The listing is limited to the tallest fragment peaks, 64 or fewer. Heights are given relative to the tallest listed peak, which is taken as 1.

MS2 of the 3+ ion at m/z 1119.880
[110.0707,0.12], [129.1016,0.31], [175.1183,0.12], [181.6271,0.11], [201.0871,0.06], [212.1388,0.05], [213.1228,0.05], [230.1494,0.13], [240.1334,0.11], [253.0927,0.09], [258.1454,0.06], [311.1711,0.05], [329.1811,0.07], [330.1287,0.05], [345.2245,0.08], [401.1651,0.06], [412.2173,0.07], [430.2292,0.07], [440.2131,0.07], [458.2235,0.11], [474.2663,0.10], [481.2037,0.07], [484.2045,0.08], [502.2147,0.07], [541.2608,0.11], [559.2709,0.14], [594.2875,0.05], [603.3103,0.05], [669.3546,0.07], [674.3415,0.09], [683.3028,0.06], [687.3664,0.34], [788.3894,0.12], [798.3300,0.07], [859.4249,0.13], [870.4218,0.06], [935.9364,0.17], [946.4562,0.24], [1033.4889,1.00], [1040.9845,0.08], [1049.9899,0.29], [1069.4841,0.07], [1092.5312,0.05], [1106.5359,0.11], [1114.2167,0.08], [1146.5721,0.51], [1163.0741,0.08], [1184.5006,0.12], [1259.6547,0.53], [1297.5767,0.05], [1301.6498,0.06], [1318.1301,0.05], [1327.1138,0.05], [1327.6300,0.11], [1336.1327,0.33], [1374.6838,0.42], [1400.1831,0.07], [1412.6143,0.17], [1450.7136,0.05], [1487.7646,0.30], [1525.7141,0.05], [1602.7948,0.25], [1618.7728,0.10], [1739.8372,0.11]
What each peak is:
- 1033.49: y10
- 1259.65: y12
- 1146.57: y11
- 1374.68: y13
- 687.37: b6
- 1336.13: y25^2+
- 1487.76: y14
- 1049.99: b19^2+
- 1602.79: y15
- 946.46: y9
- 935.94: b17^2+
- 559.27: b5
- 859.42: y8
- 230.15: a2
- 788.39: y7
- 175.12: y1
- 110.07: imm. H
- 541.26: b5-18
- 1327.63: y25-17^2+
- 1739.84: y16
- 458.22: b4
- 1106.54: b20^2+
- 240.13: b2-18
- 474.27: y4
- 1618.77: b15
- 253.09: int HD
- 674.34: y6
- 345.22: y3
- 1163.07: b21^2+
- 1040.98: b19-18^2+
- 481.20: int HDLD
- 329.18: b3
- 1400.18: y26^2+
- 440.21: b4-18
- 502.21: int PSSET
- 669.35: b6-18
- 430.23: a4
- 201.09: int EA
- 870.42: y16^2+
- 1301.65: b12
- 401.17: int PSSE
- 258.15: b2
- 603.31: y5
- 311.17: b3-18
- 330.13: int EAE
- 1450.71: y27^2+
Proposed peptides:
1. KEAETKPSSETLSTEHDLDLISSANAEEVAR [firm]
Chemical formula: C139H229N39O57
Calculated monoisotopic mass: 3356.6220 Da
Intensity explained: 83%
Cleavages seen: 21 of 30

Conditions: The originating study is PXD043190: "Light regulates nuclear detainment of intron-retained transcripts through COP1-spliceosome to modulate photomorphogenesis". Source organism: Arabidopsis thaliana. Sample details: genotype: DCS3 overexpression (HA tag); treatment: immunoprecipitation bait DCS3 (HA tag). Enzyme: trypsin. Note that the data were acquired on Orbitrap Fusion with HCD fragmentation.